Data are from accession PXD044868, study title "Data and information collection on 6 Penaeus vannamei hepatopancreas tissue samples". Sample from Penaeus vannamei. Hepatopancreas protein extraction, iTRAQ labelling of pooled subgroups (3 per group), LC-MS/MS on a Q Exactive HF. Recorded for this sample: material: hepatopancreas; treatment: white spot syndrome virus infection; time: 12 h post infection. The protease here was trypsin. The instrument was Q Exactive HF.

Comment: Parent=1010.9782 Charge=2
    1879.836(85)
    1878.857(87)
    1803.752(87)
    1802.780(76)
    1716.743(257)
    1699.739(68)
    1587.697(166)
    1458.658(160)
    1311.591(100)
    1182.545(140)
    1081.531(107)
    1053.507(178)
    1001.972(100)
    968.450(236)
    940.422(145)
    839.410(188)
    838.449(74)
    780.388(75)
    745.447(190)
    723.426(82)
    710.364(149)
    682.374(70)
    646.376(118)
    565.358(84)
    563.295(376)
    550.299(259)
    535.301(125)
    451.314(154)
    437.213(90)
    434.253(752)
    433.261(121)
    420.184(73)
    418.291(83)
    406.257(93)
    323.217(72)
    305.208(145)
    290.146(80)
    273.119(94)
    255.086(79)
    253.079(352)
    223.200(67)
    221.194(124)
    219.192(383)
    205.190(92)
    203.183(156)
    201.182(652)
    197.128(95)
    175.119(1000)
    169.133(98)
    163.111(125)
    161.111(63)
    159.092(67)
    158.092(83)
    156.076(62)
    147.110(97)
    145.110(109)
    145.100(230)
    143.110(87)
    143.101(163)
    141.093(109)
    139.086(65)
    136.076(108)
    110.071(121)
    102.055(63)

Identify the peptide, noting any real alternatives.
[iTRAQ8plex]-EEFEELC[Carbamidomethyl]TELFDR
Match confidence: confident, 99%
Also possible: n/a

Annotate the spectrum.
mz,ion
175.119,y1
290.146,y2
437.213,y3
550.299,y4
780.388,y6
940.422,y7
1053.507,y8
1182.545,y9
1311.591,y10
1458.658,y11
1587.697,y12
434.253,b1
563.295,b2
710.364,b3
839.410,b4
968.450,b5
1081.531,b6
158.092,y1-NH3
273.119,y2-NH3
420.184,y3-NH3
406.257,a1
535.301,a2
682.374,a3
1001.972,precursor-H2O^2
102.055,imm E

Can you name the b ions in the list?
b1, b2, b3, b4, b5 and b6.

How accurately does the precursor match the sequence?
m/z (calc) = 1010.9774; error = +0.8 ppm.

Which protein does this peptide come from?
Hypoxia up-regulated protein 1 (HYOU, A0A411ASC0), residues 341 to 353.

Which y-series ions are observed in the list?
y1, y2, y3, y4, y6, y7, y8, y9, y10, y11 and y12.